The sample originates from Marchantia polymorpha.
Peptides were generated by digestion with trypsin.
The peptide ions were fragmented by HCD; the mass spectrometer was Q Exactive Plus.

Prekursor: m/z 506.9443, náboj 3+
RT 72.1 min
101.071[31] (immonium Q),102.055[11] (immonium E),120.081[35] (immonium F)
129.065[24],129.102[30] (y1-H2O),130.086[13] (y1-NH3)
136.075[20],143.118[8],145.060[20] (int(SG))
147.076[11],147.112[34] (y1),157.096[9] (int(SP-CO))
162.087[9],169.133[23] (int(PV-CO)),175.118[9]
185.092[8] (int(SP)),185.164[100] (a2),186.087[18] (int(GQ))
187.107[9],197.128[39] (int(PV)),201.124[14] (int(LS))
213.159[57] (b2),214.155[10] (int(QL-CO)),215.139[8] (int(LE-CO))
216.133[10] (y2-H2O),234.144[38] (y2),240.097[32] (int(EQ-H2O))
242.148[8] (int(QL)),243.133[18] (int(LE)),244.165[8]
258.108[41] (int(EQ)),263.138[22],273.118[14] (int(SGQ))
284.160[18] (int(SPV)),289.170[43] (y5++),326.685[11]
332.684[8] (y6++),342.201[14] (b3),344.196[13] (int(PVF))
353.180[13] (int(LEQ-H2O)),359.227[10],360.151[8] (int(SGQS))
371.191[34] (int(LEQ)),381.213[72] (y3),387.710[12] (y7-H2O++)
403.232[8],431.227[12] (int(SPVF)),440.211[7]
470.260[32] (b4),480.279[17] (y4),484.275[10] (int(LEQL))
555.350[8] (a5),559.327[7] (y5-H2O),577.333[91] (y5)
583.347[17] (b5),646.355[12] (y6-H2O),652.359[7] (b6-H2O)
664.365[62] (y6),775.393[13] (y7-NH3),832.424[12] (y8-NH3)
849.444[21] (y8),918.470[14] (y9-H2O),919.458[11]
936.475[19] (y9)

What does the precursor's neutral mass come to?
1517.811 Da = 3 × (m/z − 1.00728).

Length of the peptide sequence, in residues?
Its length is 14 residues.

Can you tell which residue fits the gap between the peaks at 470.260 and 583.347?
The interval measures 113.087 and matches leucine or isoleucine (L/I), residue mass 113.084.

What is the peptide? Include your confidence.
VLEQLSGQSPVFSK (confident, 99%)